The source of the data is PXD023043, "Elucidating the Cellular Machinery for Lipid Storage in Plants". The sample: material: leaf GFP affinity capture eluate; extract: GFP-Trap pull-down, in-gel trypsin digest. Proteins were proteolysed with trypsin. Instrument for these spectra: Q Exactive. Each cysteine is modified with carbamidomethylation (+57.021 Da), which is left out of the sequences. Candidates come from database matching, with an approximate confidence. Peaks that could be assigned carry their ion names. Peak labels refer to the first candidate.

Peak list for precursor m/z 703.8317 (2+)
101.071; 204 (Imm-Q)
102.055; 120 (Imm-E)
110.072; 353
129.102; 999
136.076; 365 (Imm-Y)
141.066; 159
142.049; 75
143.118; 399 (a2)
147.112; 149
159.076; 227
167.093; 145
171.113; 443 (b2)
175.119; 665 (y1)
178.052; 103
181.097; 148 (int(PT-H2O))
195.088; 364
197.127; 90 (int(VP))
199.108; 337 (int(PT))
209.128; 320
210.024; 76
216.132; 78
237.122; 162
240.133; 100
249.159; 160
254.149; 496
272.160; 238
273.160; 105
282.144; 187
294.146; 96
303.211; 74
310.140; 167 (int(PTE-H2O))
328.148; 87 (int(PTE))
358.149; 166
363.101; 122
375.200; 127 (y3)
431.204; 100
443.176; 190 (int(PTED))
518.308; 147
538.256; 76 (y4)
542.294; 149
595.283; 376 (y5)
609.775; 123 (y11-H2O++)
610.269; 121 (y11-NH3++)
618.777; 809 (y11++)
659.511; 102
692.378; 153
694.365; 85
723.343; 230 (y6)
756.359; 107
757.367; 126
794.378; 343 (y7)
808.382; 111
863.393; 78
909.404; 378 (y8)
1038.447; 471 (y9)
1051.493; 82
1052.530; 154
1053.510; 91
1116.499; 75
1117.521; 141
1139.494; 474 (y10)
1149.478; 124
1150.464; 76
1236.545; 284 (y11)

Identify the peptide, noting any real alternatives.
AVPTEDAQGYAER, almost certain, 99%

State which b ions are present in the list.
b2.

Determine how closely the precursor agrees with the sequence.
By calculation the m/z is 703.8310, which means an error of +1.0 ppm.